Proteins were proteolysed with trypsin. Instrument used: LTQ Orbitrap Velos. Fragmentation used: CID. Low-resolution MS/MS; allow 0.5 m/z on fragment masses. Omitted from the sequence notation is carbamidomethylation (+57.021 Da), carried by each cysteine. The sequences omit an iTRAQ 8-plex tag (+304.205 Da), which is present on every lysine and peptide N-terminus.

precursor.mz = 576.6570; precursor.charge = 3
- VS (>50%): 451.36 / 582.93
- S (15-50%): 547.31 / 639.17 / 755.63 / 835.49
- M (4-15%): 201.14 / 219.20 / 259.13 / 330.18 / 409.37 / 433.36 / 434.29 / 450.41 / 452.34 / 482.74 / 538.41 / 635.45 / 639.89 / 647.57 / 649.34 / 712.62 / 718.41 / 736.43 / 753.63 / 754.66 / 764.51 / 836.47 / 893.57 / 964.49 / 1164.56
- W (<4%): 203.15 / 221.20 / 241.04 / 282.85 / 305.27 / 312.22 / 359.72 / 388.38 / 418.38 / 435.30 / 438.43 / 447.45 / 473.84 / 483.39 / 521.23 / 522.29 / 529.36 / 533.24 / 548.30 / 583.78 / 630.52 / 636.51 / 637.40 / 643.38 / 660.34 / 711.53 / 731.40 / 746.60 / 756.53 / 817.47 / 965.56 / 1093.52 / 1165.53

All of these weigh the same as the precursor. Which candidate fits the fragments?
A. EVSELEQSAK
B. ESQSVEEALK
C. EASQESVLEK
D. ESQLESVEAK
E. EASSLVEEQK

B.

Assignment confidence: 0.99
Annotated peaks: y1 at 451.36, y2^2 at 282.85, y3 at 635.45, y4 at 764.51, y5 at 893.57, y5^2 at 447.45, b1 at 434.29, b3 at 649.34, b4 at 736.43, b5 at 835.49, b5^2 at 418.38, b6 at 964.49, b6^2 at 482.74, b7 at 1093.52, b7^2 at 547.31, b8 at 1164.56, b8^2 at 582.93, y1-H2O at 433.36, b4-H2O at 718.41, b5-H2O at 817.47, b5-H2O^2 at 409.37, b6-H2O^2 at 473.84, b7-H2O^2 at 538.41, b9^2 or y9-H2O^2 at 639.17, b1 iso1 at 435.30, y1 iso1 at 452.34, y3 iso1 at 636.51, b5 iso1 at 836.47, b6 iso1 at 965.56, b8 iso1 at 1165.53